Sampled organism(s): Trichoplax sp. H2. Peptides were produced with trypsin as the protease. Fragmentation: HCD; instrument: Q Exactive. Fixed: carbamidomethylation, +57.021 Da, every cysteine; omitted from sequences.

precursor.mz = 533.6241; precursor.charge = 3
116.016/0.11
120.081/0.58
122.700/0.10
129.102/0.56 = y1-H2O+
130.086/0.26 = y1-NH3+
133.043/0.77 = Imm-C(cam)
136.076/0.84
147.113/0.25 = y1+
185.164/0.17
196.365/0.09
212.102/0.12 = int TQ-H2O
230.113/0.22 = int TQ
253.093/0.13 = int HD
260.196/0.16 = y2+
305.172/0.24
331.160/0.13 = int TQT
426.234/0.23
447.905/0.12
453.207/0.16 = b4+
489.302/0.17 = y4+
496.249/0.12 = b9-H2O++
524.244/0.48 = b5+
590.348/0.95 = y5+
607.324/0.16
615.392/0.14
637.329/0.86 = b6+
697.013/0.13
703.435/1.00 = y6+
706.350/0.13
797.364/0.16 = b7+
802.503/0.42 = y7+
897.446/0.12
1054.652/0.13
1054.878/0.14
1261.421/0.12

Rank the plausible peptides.
SLHDALCVLTQTIK - almost certain